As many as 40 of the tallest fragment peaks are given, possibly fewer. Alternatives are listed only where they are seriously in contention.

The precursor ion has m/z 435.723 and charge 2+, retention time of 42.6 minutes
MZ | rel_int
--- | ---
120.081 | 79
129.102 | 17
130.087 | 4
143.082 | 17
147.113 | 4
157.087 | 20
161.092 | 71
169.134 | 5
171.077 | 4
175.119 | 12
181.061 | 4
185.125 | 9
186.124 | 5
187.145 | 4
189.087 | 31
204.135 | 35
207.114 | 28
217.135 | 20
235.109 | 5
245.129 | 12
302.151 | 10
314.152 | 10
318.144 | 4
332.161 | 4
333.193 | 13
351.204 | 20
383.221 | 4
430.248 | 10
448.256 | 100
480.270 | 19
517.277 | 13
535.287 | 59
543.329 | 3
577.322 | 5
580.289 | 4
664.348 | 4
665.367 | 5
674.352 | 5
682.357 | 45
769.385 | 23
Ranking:
  TSFSPFGK, 0.99
Modifications: none
Chemical formula: C41H59N9O12
Calculated mass: 869.4283 Da
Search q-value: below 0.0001
Source protein: Hydrolase, haloacid dehalogenase-like family (BruAb1_0873, Q57DP5)
Protein positions: 2-9
Measured neutral mass: 869.431 Da
Interpreted peaks: {"120.081": "Imm-F", "129.102": "y1-H2O", "130.087": "y1-NH3", "147.113": "y1", "161.092": "a2", "171.077": "b2-H2O", "186.124": "y2-H2O", "189.087": "b2", "204.135": "y2", "207.114": "internal SF-CO", "217.135": "internal PF-CO", "235.109": "internal SF", "245.129": "internal PF", "302.151": "internal PFG", "314.152": "internal FSP-H2O", "318.144": "b3-H2O", "332.161": "internal FSP", "333.193": "y3-H2O", "351.204": "y3", "430.248": "y4-H2O", "448.256": "y4", "517.277": "y5-H2O", "535.287": "y5", "664.348": "y6-H2O", "682.357": "y6", "769.385": "y7"}

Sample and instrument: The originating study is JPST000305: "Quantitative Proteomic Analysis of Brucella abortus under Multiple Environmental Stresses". Species of origin: Brucella abortus. Brucella abortus was exposed for 3 h to seven single stresses (serum, nutrient starvation, acid/heat/salt/osmotic, peroxide/nitric oxide, oxygen deficiency, iron limitation, polymyxin B) and a combined multi-stress, then compared with a control grown in tryptic soy broth. Label-free proteomics quantified the proteome changes, with two biological and two technical replicates per condition. Cells were washed, sonicated in lysis buffer, then proteins were reduced, alkylated and trypsin-digested in solution. Nano-LC C18, 195 min gradient, Q Exactive HF, data-dependent top-15 HCD, label-free quantification with Proteome Discoverer/SEQUEST. Conditions of this sample: strain: 104-M; material: cells. Proteins were subjected to digestion with trypsin.